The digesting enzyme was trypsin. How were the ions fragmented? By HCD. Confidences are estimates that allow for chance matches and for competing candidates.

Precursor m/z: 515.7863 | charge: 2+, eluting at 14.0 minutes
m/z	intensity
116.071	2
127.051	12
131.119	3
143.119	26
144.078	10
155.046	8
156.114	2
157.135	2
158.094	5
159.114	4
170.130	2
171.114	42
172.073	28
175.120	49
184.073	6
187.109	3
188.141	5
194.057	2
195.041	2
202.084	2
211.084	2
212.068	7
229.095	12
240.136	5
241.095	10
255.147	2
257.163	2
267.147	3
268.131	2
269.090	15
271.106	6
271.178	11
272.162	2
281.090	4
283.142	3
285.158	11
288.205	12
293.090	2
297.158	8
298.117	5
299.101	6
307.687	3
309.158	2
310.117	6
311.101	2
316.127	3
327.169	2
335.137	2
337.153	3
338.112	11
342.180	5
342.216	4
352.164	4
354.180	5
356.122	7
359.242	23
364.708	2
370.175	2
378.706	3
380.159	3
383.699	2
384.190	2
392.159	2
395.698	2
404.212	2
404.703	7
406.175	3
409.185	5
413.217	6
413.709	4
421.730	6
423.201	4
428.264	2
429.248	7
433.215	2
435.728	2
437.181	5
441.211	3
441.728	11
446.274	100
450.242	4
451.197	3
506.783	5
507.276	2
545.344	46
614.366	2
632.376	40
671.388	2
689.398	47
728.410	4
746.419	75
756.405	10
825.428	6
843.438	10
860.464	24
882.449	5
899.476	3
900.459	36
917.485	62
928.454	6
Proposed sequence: LGNGGSVSAIR - 0.99
Precursor error: +1.3 ppm | Share of listed intensity explained: 74% | Cleavages seen: 10 of 10 | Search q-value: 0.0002 | Peptide ends: one end was not made by the enzyme
Annotation: 143.119 a2, 144.078 int. GN-CO, 158.094 y1-NH3, 159.114 int. SV-CO, 171.114 b2, 172.073 int. GN, 175.120 y1, 184.073 int. GGS-H2O, 187.109 int. SV, 202.084 int. GGS, 229.095 int. GNG, 257.163 a3, 267.147 b3-H2O, 268.131 b3-NH3, 271.178 y2-NH3, 272.162 int. SAI, 285.158 b3, 288.205 y2, 307.687 y6-H2O 2+, 316.127 int. NGGS, 342.180 b4, 342.216 y3-NH3, 359.242 y3, 364.708 y8-H2O 2+, 421.730 y9-H2O 2+, 428.264 y4-H2O, 429.248 y4-NH3, 446.274 y4, 450.242 y10-H2O 2+, 506.783 prec-H2O 2+, 507.276 prec-NH3 2+, 545.344 y5, 614.366 y6-H2O, 632.376 y6, 671.388 y7-H2O, 689.398 y7, 728.410 y8-H2O, 746.419 y8, 843.438 y9-NH3, 860.464 y9, 899.476 y10-H2O, 900.459 y10-NH3, 917.485 y10